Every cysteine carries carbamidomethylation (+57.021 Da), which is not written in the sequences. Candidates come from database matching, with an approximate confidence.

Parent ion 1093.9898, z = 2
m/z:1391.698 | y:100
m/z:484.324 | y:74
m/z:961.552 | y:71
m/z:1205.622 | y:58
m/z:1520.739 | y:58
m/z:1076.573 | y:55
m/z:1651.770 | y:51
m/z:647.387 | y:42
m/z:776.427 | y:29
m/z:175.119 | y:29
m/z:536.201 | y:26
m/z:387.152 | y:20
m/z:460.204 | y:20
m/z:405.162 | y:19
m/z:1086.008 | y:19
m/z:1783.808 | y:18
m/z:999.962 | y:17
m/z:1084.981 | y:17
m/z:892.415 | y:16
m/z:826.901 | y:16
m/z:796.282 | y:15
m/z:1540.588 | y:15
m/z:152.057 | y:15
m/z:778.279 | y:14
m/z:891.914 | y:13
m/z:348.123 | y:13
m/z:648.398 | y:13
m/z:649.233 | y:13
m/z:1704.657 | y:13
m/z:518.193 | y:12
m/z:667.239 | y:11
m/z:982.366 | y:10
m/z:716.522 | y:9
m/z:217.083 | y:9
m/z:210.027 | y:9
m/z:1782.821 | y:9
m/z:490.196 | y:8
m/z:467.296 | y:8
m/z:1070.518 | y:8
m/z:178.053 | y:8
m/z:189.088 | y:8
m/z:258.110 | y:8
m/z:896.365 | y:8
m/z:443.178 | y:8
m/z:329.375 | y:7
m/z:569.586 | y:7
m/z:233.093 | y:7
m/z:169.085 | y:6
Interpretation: TSSEMMEWEDGKEYPVIR
Match probability: 99%
Alternative assignments: none close
Modifications: none | Calculated mass: 2185.9660 Da | Mass error: -0.4 ppm | Explained intensity: 79% | Protein match: Large ribosomal subunit protein bL31B (rpmE2, P66195) | Taxon: Staphylococcus aureus | Neutral mass: 2185.965 Da | Residues the ladder does not order: T1-S2, S3-E4, G11-K12, P15-I17
Assignments:
1391.698 y11
484.324 y4
961.552 y8
1205.622 y10
1520.739 y12
1076.573 y9
1651.770 y13
647.387 y5
776.427 y6
175.119 y1
536.201 b5
387.152 b4-H2O
405.162 b4
1084.981 precursor-H2O²⁺
892.415 y14²⁺ iso1
796.282 b7
1540.588 b13
778.279 b7-H2O
891.914 y14²⁺
348.123 internal SEM
649.233 b6-H2O
518.193 b5-H2O
667.239 b6
982.366 b8
217.083 internal SE
1782.821 y14
467.296 y4-NH3
189.088 b2
258.110 b3-H2O

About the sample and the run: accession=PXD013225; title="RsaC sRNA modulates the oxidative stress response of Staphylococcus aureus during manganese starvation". Source organism: Staphylococcus aureus. The sample: material: cytoplasmic proteins; method: label-free nanoLC-MS/MS. enzyme=trypsin.